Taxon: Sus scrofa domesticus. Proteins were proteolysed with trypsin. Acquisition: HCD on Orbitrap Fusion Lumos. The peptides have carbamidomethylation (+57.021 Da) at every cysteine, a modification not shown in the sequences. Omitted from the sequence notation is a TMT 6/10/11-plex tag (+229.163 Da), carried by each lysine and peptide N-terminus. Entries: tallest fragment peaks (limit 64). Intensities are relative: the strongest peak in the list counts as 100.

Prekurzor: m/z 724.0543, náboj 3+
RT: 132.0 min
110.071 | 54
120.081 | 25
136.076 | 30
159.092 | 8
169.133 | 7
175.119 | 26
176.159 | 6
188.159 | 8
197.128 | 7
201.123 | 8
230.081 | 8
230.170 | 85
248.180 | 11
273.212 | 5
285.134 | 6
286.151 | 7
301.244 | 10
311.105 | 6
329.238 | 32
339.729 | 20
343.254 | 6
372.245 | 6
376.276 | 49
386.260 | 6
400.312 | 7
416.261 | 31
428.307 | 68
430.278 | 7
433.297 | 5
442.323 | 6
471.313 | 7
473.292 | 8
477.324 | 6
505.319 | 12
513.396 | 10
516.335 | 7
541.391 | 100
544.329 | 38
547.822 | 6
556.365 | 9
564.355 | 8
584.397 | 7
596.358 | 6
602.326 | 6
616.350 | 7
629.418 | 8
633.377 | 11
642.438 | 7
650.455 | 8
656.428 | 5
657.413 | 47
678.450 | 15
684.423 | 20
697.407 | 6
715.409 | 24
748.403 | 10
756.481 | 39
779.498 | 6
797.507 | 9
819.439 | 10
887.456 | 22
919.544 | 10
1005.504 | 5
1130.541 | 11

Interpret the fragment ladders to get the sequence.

With m/z 724.0543 and charge 3+, the precursor has a neutral mass of 2169.141 Da.

y series, reading in from the C-terminus, initial value water plus a proton (19.018):
y1 376.276: +357.258 = K(+229.16)
y2 505.319: +129.043 = E
y3 633.377: +128.058 = Q
y4 748.403: +115.026 = D
y5 819.439: +71.036 = A
y 1005.504: +186.065 = a gap that may be W, or A + D, or E + G (this step gives no order)
Spacing between the final y ion and MH+: 1164.64 = a stretch that the mass alone does not identify

b-ion ladder, read starting at the N-terminus, from a single proton (1.007):
b 386.260: +385.253 = a gap that may be R, or G + V, after taking off the terminal +229.16 (this step gives no order)
b 473.292: +87.032 = S
b 544.329: +71.037 = A
b 657.413: +113.084 = L/I
b 756.481: +99.068 = V
b 919.544: +163.063 = Y

b 919.544 plus y 1005.504 differs from the neutral mass plus two protons by 246.11 = a gap that may be M(+15.99) + V (this step gives no order)

That gives [gap 385.253]SALVY[gap 246.11][gap 186.065]ADQEK; these steps do not settle the rest. Each L may be isoleucine.

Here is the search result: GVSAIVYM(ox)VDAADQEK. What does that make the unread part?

Gap 385.253 -> (tmt)-GV (385.253)
Gap 246.11 -> M(ox)V (246.104)
Gap 186.065 -> DA (186.064)
Its calculated mass is 2169.139 Da, and the precursor gives 2169.141.

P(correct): 98%
Labelled peaks: 136.076 (immonium Y) | 230.170 (whole tag) | 376.276 (y1+) | 386.260 (b2+) | 473.292 (b3+) | 505.319 (y2+) | 516.335 (a4+) | 544.329 (b4+) | 616.350 (y3-NH3+) | 629.418 (a5+) | 633.377 (y3+) | 657.413 (b5+) | 748.403 (y4+) | 756.481 (b6+) | 819.439 (y5+) | 919.544 (b7+) | 1005.504 (y7+)